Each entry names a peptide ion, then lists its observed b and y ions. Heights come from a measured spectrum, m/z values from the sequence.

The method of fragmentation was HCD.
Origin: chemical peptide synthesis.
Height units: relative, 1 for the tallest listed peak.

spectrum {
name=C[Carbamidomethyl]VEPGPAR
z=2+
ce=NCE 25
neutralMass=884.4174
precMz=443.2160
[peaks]
MZ:725.39, relInt:0.03, ann:y7
MZ:626.33, relInt:0.60, ann:y6
MZ:497.28, relInt:1.00, ann:y5
MZ:486.20, relInt:0.01, ann:b4
MZ:400.23, relInt:0.07, ann:y4
MZ:389.15, relInt:0.29, ann:b3
MZ:343.21, relInt:0.02, ann:y3
MZ:313.67, relInt:0.01, ann:y6^2+
MZ:260.11, relInt:0.42, ann:b2
MZ:249.15, relInt:0.06, ann:y5^2+
MZ:200.62, relInt:0.01, ann:y4^2+
MZ:175.12, relInt:0.02, ann:y1
}

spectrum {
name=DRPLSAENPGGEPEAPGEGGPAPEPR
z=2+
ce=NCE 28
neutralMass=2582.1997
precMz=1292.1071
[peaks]
MZ:1814.83, relInt:0.05, ann:y19
MZ:1700.79, relInt:0.08, ann:y18
MZ:1520.70, relInt:0.06, ann:b15
MZ:1449.66, relInt:0.18, ann:b14
MZ:1360.65, relInt:0.35, ann:y14
MZ:1234.59, relInt:1.00, ann:y25^2+
MZ:1223.57, relInt:0.32, ann:b12
MZ:1156.54, relInt:0.06, ann:y24^2+
MZ:1156.52, relInt:0.06, ann:b24^2+
MZ:1134.55, relInt:0.22, ann:y12
MZ:1063.52, relInt:0.10, ann:y11
MZ:883.43, relInt:0.13, ann:b8
MZ:780.40, relInt:0.36, ann:y8
MZ:769.38, relInt:0.20, ann:b7
MZ:666.36, relInt:0.06, ann:y6
MZ:272.17, relInt:0.88, ann:y2
MZ:272.14, relInt:0.08, ann:b2
}

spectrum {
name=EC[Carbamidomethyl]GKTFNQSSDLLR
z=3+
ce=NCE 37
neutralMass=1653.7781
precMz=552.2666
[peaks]
MZ:1180.60, relInt:0.10, ann:y10
MZ:1079.55, relInt:0.09, ann:y9
MZ:932.48, relInt:0.17, ann:y8
MZ:837.36, relInt:0.03, ann:b7
MZ:818.44, relInt:0.21, ann:y7
MZ:723.31, relInt:0.04, ann:b6
MZ:690.38, relInt:1.00, ann:y6
MZ:683.36, relInt:0.05, ann:y12^2+
MZ:603.35, relInt:0.87, ann:y5
MZ:576.24, relInt:0.02, ann:b5
MZ:516.31, relInt:0.44, ann:y4
MZ:475.20, relInt:0.02, ann:b4
MZ:401.29, relInt:0.78, ann:y3
MZ:288.20, relInt:0.27, ann:y2
MZ:175.12, relInt:0.57, ann:y1
}

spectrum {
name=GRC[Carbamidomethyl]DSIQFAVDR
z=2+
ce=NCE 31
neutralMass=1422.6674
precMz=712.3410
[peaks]
MZ:1249.56, relInt:0.38, ann:b11
MZ:1210.55, relInt:0.13, ann:y10
MZ:1134.54, relInt:0.05, ann:b10
MZ:1050.52, relInt:0.09, ann:y9
MZ:1035.47, relInt:0.10, ann:b9
MZ:964.43, relInt:0.07, ann:b8
MZ:935.49, relInt:0.39, ann:y8
MZ:848.46, relInt:0.09, ann:y7
MZ:817.36, relInt:0.14, ann:b7
MZ:735.38, relInt:0.21, ann:y6
MZ:689.30, relInt:0.08, ann:b6
MZ:683.83, relInt:0.02, ann:y11^2+
MZ:607.32, relInt:0.16, ann:y5
MZ:605.78, relInt:0.01, ann:y10^2+
MZ:576.22, relInt:0.05, ann:b5
MZ:567.77, relInt:0.01, ann:b10^2+
MZ:518.24, relInt:0.04, ann:b9^2+
MZ:489.19, relInt:0.50, ann:b4
MZ:482.72, relInt:0.06, ann:b8^2+
MZ:468.25, relInt:0.01, ann:y8^2+
MZ:460.25, relInt:0.12, ann:y4
MZ:409.18, relInt:0.04, ann:b7^2+
MZ:389.21, relInt:0.07, ann:y3
MZ:374.16, relInt:0.03, ann:b3
MZ:345.16, relInt:0.01, ann:b6^2+
MZ:290.15, relInt:0.10, ann:y2
MZ:214.13, relInt:0.14, ann:b2
MZ:175.12, relInt:1.00, ann:y1
}

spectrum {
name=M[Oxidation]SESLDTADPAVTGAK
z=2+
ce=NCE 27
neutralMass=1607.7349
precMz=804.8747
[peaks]
MZ:1461.71, relInt:0.04, ann:y15
MZ:1374.67, relInt:0.11, ann:y14
MZ:1334.58, relInt:0.01, ann:b13
MZ:1245.63, relInt:0.39, ann:y13
MZ:1233.53, relInt:0.02, ann:b12
MZ:1158.60, relInt:0.24, ann:y12
MZ:1134.46, relInt:0.02, ann:b11
MZ:1063.42, relInt:0.01, ann:b10
MZ:1045.52, relInt:0.76, ann:y11
MZ:966.37, relInt:0.08, ann:b9
MZ:930.49, relInt:0.41, ann:y10
MZ:851.35, relInt:0.03, ann:b8
MZ:829.44, relInt:0.34, ann:y9
MZ:780.31, relInt:0.05, ann:b7
MZ:758.40, relInt:0.33, ann:y8
MZ:731.36, relInt:0.01, ann:y15^2+
MZ:687.84, relInt:0.01, ann:y14^2+
MZ:679.26, relInt:0.15, ann:b6
MZ:643.38, relInt:1.00, ann:y7
MZ:579.80, relInt:0.01, ann:y12^2+
MZ:564.23, relInt:0.08, ann:b5
MZ:546.32, relInt:0.02, ann:y6
MZ:523.26, relInt:0.01, ann:y11^2+
MZ:475.29, relInt:0.08, ann:y5
MZ:465.75, relInt:0.01, ann:y10^2+
MZ:451.15, relInt:0.25, ann:b4
MZ:376.22, relInt:0.43, ann:y4
MZ:364.12, relInt:0.57, ann:b3
MZ:275.17, relInt:0.13, ann:y3
MZ:235.07, relInt:0.68, ann:b2
MZ:218.15, relInt:0.02, ann:y2
MZ:147.11, relInt:0.04, ann:y1
}

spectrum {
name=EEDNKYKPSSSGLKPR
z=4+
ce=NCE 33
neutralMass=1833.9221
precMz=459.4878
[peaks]
MZ:928.52, relInt:0.06, ann:y9
MZ:831.47, relInt:0.20, ann:y8
MZ:744.44, relInt:0.15, ann:y7
MZ:657.40, relInt:0.07, ann:y6
MZ:633.29, relInt:0.04, ann:b11^2+
MZ:610.34, relInt:0.05, ann:y11^2+
MZ:570.37, relInt:0.09, ann:y5
MZ:569.30, relInt:0.08, ann:y15^3+
MZ:528.81, relInt:0.04, ann:y10^2+
MZ:526.29, relInt:0.18, ann:y14^3+
MZ:513.35, relInt:0.06, ann:y4
MZ:487.94, relInt:0.13, ann:y13^3+
MZ:464.76, relInt:1.00, ann:y9^2+
MZ:449.93, relInt:0.06, ann:y12^3+
MZ:416.24, relInt:0.21, ann:y8^2+
MZ:400.27, relInt:0.19, ann:y3
MZ:372.72, relInt:0.08, ann:y7^2+
MZ:329.21, relInt:0.06, ann:y6^2+
MZ:310.18, relInt:0.25, ann:y9^3+
MZ:272.17, relInt:0.42, ann:y2
MZ:175.12, relInt:0.13, ann:y1
}